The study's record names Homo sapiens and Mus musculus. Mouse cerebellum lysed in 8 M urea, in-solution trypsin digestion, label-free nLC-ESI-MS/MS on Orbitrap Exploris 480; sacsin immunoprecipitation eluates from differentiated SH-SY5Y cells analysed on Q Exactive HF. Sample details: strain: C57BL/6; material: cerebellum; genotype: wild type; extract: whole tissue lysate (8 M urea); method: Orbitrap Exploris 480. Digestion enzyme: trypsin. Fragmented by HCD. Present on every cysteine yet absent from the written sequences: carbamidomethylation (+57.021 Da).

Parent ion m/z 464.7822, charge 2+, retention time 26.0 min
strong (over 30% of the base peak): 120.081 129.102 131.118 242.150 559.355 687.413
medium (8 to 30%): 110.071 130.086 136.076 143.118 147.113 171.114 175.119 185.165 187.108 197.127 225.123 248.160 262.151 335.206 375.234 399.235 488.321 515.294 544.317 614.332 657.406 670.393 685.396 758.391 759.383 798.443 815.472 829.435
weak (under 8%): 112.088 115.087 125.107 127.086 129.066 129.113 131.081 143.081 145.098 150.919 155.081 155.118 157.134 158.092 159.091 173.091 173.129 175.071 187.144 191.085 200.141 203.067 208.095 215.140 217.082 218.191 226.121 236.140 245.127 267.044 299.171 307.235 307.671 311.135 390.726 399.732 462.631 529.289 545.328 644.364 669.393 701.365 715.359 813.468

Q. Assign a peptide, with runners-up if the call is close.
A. LQQALLSR (near certain, 99%)

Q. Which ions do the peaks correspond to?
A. 112.088 immonium R-NH3; 129.113 immonium R; 158.092 y1-NH3; 175.119 y1; 225.123 b2-NH3; 242.150 b2; 245.127 y2-NH3; 262.151 y2; 335.206 y6-H2O++; 375.234 y3; 399.235 y7-H2O++; 488.321 y4; 559.355 y5; 670.393 y6-NH3; 687.413 y6; 798.443 y7-NH3; 815.472 y7

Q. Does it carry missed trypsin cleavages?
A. Zero missed sites.

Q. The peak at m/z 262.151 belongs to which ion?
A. For m/z 262.151, the assignment is y2: the last 2 residues (SR), charge 1+.

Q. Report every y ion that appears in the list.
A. y1, y2, y3, y4, y5, y6 and y7.